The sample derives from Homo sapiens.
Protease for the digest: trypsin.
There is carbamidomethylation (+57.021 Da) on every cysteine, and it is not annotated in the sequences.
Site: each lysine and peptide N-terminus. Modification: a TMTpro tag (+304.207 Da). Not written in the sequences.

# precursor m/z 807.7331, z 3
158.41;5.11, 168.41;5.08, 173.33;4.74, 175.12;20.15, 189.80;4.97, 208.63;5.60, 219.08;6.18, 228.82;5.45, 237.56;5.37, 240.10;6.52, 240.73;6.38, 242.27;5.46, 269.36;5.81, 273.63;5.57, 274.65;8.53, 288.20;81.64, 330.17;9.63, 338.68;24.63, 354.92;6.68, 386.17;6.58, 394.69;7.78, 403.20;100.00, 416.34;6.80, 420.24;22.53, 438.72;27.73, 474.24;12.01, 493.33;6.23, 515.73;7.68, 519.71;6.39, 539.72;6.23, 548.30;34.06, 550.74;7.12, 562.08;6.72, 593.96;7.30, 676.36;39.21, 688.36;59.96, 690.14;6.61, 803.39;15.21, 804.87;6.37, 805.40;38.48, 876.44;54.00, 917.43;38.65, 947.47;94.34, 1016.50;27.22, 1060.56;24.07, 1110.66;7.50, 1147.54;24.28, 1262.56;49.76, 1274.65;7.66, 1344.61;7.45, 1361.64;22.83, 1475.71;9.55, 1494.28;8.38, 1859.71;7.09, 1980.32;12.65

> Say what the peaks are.
175.12 is y1; 288.20 is y2; 386.17 is internal QQE; 420.24 is b1; 548.30 is b2; 676.36 is b3; 688.36 is y6; 803.39 is y7; 805.40 is b4; 876.44 is b5; 917.43 is y8; 947.47 is b6; 1016.50 is y9; 1060.56 is b7; 1147.54 is y10; 1262.56 is y11; 1274.65 is b9; 1344.61 is y12-NH3; 1361.64 is y12

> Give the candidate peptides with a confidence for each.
{"DQQEAALVDMVNDGVEDLR": "99%"}

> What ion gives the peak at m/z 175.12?
mz=175.12; ion=y1; description=the last residue (R), charge 1+

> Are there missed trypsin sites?
No missed sites.